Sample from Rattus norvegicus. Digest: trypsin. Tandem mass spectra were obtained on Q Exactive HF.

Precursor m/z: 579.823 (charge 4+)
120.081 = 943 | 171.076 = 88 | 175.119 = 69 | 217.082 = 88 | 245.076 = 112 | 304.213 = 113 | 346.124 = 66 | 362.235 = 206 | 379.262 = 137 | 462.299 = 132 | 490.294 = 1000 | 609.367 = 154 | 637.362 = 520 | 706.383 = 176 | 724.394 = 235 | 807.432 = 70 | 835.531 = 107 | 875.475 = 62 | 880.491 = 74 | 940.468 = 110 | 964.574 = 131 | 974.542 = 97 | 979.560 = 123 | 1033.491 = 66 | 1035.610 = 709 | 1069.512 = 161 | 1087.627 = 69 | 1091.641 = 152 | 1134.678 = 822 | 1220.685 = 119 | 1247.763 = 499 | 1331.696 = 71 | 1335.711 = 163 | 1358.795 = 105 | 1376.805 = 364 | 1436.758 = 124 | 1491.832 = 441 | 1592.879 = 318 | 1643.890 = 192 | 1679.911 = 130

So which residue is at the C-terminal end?
Arginine (R).

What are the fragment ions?
175.119	y1
304.213	y2(2+)
835.531	y4
964.574	y5
1035.610	y6
1134.678	y7
1247.763	y8
1376.805	y9
1491.832	y10
1592.879	y11
1679.911	y12
362.235	b1
490.294	b2
637.362	b3
724.394	b4
940.468	b6
1069.512	b7
1358.795	y9-H2O
706.383	b4-H2O
807.432	b5-H2O
462.299	a2
609.367	a3
217.082	int(TD)
245.076	int(DE)
346.124	int(TDE)
120.081	immonium F

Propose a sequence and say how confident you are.
(+304.21)-GQFSTDELVAEVEK(+304.21)R
Reliability: 0.99

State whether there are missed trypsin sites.
Cleavage did not occur after K14; the total is 1.

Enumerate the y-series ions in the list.
y1, y2, y4, y5, y6, y7, y8, y9, y10, y11 and y12.